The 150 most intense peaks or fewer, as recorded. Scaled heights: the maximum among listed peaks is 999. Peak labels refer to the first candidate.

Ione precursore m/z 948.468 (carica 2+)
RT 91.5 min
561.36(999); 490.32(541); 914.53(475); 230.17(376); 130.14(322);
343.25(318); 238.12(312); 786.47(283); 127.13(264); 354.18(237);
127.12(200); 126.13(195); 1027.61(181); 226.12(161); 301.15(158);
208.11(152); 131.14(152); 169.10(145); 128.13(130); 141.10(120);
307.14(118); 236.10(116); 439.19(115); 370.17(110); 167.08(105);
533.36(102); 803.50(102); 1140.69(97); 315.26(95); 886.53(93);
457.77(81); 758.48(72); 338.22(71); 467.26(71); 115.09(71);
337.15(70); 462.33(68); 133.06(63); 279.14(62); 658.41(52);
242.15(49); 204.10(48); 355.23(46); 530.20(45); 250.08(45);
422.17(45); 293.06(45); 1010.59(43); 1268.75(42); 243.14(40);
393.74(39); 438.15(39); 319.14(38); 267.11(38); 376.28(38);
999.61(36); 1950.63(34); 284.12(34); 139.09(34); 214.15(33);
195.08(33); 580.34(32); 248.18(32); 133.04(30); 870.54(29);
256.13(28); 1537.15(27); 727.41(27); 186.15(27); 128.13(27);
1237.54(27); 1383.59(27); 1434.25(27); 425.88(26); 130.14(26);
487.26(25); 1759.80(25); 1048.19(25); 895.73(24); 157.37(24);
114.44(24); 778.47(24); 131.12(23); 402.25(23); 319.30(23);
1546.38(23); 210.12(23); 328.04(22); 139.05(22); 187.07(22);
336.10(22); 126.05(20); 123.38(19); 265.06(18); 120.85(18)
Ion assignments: 133.06 = y1 | 204.10 = y2 | 301.15 = y3 | 343.25 = b1 | 490.32 = b2 | 561.36 = b3 | 658.41 = b4 | 786.47 = b5 | 914.53 = b6 | 1027.61 = b7 | 1140.69 = b8 | 1268.75 = b9 | 187.07 = y2-NH3 | 284.12 = y3-NH3 | 370.17 = y4-H3PO4 | 530.20 = y5-H3PO4 | 1010.59 = b7-NH3 | 315.26 = a1 | 462.33 = a2 | 533.36 = a3 | 758.48 = a5 | 886.53 = a6 | 999.61 = a7 | 141.10 = internal AP-CO | 169.10 = internal AP | 214.15 = internal QI-CO | 226.12 = internal PQ | 242.15 = internal QI | 265.06 = internal S[+79.9663]P | 328.04 = internal C[+57.0215]S[+79.9663] | 336.10 = internal S[+79.9663]PA | 354.18 = internal PQQ | 355.23 = internal QIL | 467.26 = internal PQQI | 580.34 = internal PQQIL | 133.04 = imm(C(cam)) | 230.17 = tag ion | 126.13 = reporter ion | 127.12 = reporter ion | 127.13 = reporter ion | 128.13 = reporter ion | 128.13 = reporter ion | 130.14 = reporter ion | 130.14 = reporter ion | 131.14 = reporter ion
Ranked matches:
#1 [+229.1629]-LFAPQQILQC[+57.0215]S[+79.9663]PAN - confident
Formula: C78[13C]4H132N20[15N]O26PS; Matched intensity: 73%; Backbone bonds with an ion: 12 of 13; Source protein: Thymidine kinase, cytosolic (TK1, P04183); Protein positions: 221-234; Protein's organism: Homo sapiens; Measured neutral mass: 1894.921 Da

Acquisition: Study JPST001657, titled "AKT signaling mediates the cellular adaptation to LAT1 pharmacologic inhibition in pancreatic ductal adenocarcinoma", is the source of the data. Species: Homo sapiens. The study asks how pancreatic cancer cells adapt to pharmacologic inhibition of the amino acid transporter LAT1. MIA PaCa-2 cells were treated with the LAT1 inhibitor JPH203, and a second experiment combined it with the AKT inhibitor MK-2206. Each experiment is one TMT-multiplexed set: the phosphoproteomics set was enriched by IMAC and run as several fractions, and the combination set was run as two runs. Protease for the digest: trypsin. Spectra from Q Exactive.